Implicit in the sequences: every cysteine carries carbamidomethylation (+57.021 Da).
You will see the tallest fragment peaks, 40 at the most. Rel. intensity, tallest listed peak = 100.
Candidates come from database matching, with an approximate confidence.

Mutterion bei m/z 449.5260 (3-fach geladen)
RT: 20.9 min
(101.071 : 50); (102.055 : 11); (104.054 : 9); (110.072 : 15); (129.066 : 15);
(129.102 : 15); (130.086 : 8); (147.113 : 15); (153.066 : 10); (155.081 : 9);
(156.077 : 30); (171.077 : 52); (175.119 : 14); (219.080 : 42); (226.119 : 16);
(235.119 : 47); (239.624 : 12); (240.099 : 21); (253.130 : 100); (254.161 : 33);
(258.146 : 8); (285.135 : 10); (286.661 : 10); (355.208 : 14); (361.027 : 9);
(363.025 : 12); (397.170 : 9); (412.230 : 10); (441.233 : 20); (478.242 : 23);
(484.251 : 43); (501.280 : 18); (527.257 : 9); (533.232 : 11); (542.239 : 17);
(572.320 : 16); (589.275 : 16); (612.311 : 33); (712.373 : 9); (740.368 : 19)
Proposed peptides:
1. DMQTDTQDHQK, probability 90%
Mods: none; Molecular formula: C52H83N17O23S; Mass error: -0.5 ppm; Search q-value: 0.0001; Protein match: NCK-interacting protein with SH3 domain (Nckipsd, Q9ESJ4)
Fragment assignments:
imm(Q)	101.071
imm(M)	104.054
imm(H)	110.072
y(1)-H2O	129.102
y(1)-NH3	130.086
y(1)	147.113
a(2)	219.080
y(2)-NH3	258.146
y(3)	412.230
y(4)	527.257
y(9)-NH3 2+	542.239

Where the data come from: The sample was taken from Mus musculus. The sample: genotype: wild type. Proteins were subjected to digestion with trypsin. For these measurements the instrument was Q Exactive Plus and fragmentation was done by HCD.